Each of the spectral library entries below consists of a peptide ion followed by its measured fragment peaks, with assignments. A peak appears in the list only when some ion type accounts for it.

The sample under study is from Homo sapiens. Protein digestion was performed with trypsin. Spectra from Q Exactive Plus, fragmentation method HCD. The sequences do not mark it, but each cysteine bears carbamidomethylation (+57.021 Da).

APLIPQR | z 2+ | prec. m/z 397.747
141.102 (353) a2
158.092 (55) y1-17
169.097 (319) b2
175.119 (482) y1
183.149 (263) internal PL-28
211.144 (417) internal PL
226.118 (48) internal PQ
264.171 (18) b3-18
282.181 (213) b3
286.149 (17) y2-17
303.176 (29) y2
324.228 (52) internal PLI
362.228 (222) y6(2+)
382.218 (29) y3-18
383.203 (127) y3-17
400.230 (1000) y3
513.314 (447) y4
626.398 (556) y5
723.451 (102) y6
Est. probability: 99%

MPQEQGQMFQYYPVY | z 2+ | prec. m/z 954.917
101.071 (220) imm Q
104.053 (54) imm M
120.081 (605) imm F
136.076 (1000) imm Y
201.105 (54) a2
229.100 (62) b2
281.149 (197) y2
378.202 (807) y3
541.268 (157) y4
614.259 (63) b5
668.297 (74) internal PQEQGQ
799.338 (177) b7
930.385 (272) b8
1077.453 (68) b9
1205.501 (169) b10
1368.575 (60) b11
Est. probability: 99%

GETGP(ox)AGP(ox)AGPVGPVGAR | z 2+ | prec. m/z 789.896
112.087 (54) imm R-17
143.081 (57) internal GP(ox)-28
159.076 (151) a2
171.076 (146) internal GP(ox)
175.119 (290) y1
185.092 (75) internal P(ox)A
187.071 (138) b2
242.113 (84) internal GP(ox)A
246.156 (64) y2
299.132 (52) internal GP(ox)AG
327.128 (53) b4-18
483.216 (82) internal P(ox)AGP(ox)AG
497.277 (89) y11(2+)
499.297 (61) y5
511.218 (176) b6-18
525.788 (62) y12(2+)
556.320 (277) y6
568.232 (64) b7-18
586.245 (49) b7
617.832 (282) y14(2+)
646.339 (196) y15(2+)
696.859 (53) y16(2+)
752.317 (63) b9-18
752.438 (412) y8
809.466 (462) y9
880.493 (90) y10
993.547 (1000) y11
1050.565 (574) y12
1121.616 (129) y13
1234.643 (268) y14
1291.666 (69) y15
Est. probability: 90%

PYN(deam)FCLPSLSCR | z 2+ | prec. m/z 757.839
120.081 (182) imm F
133.043 (82) imm C(cam)
136.076 (226) imm Y
173.128 (62) internal SL-28
175.119 (112) y1
183.149 (17) internal LP-28
201.123 (25) internal SL
211.144 (23) internal LP
220.074 (31) internal SC-28
233.128 (725) a2
248.069 (24) internal SC
261.123 (231) b2
308.105 (22) internal FC
335.146 (16) y2
360.180 (22) y6(2+)
376.149 (287) b3
423.132 (55) internal N(deam)FC
495.222 (81) a4
523.216 (68) b4
622.299 (35) y5
683.246 (25) b5
702.325 (66) y6-17
709.309 (20) y11(2+)
719.350 (1000) y6
749.339 (17) prec-17(2+)
832.434 (248) y7
992.461 (357) y8
1139.535 (252) y9
1254.561 (444) y10
1417.625 (161) y11
Est. probability: 99%